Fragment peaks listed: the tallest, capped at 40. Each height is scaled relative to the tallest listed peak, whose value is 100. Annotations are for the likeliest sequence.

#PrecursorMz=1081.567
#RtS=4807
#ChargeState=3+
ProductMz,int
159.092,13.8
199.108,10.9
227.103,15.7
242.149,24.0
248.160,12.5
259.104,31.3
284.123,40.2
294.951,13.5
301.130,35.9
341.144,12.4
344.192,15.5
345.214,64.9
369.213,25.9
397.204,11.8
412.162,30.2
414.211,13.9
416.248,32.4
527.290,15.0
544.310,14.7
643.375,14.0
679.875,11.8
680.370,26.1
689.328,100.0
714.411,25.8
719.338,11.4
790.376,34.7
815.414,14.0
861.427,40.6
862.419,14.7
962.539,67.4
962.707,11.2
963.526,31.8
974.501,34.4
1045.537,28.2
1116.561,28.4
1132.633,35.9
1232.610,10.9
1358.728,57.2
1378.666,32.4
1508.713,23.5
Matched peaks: 248.160 [y2]; 345.214 [y3]; 416.248 [y4]; 544.310 [y5]; 643.375 [y6]; 714.411 [y7]; 962.539 [y9]; 1132.633 [y11]; 1358.728 [y13]; 679.875 [y13(2+)]; 259.104 [b3]; 719.338 [b7]; 527.290 [y5-17]; 284.123 [internal PEG]; 397.204 [internal PEGI]; 963.526 [y9+i]
Peptide candidates:
#1 GSNLEFALGYSHPVVIEAPEGITFAVQAPTK, probability 90%
Modifications: none
Elemental formula: C149H228N36O45
Intensity explained: 44%
Bond coverage: 11 of 30
Organism: Mycobacterium tuberculosis
Neutral mass: 3241.679 Da
Residues whose order the peaks leave open: G1-N3, L4-A7, L8-A18, P19-E20, G21-I22, T23-F24, T30-K31
Likely interfering peptide: IQGGWLEFDAAIATPDQMAK [z=2] - 242.149 [b2]; 689.328 [y6]; 790.376 [y7]; 974.501 [y9]; 1045.537 [y10]; 1116.561 [y11]; 1378.666 [y13]

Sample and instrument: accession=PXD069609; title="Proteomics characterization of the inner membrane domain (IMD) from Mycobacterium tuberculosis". Species of origin: Mycobacterium tuberculosis TBR27. Conditions of this sample: material: inner membrane domain fraction; medium: Middlebrook 7H9 with OADC. The protease used was trypsin. Recorded on Q Exactive.